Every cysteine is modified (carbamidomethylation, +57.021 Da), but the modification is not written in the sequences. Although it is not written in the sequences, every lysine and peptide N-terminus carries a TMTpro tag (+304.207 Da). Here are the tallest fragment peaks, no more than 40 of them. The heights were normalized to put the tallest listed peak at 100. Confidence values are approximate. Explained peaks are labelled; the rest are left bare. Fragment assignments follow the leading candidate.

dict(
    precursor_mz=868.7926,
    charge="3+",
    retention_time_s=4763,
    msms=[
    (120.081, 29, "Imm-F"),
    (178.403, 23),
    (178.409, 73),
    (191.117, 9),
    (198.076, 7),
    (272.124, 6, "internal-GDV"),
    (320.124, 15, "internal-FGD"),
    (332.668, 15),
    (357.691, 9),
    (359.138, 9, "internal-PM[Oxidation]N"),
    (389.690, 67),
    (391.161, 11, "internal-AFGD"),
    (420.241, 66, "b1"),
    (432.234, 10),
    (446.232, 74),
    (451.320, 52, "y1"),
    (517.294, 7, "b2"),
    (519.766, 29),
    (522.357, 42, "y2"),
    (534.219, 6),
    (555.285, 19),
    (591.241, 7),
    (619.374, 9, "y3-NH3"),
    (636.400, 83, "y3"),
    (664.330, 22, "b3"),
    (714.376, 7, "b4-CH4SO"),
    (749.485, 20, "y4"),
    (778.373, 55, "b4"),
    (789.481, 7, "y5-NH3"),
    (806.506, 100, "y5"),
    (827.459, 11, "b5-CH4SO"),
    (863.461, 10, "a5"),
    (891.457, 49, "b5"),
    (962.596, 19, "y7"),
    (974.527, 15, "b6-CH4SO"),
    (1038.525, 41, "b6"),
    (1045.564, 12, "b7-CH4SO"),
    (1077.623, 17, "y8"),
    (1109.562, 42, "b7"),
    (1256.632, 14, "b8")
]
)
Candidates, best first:
#1 DPM[Oxidation]NLFAFGDVDGVGINAK	99%
Modified residues: oxidation on M3
Molecular formula: C104[13C]14H184N24[15N]4O35S
Theoretical neutral mass: 2603.3551 Da
Share of listed intensity explained: 69%
Cleavages seen: 15 of 18
Source protein: NHL repeat-containing protein 2 (NHLRC2, Q8NBF2)
Position in protein: 455-473
Species: Homo sapiens
Precursor neutral mass: 2603.356 Da
Order taken from the database: G9-V11, G13-V14

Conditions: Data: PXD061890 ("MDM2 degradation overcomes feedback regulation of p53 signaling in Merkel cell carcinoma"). The biological material was derived from Homo sapiens. Digestion: trypsin. Tandem mass spectra were obtained on Orbitrap Fusion Lumos by means of HCD fragmentation.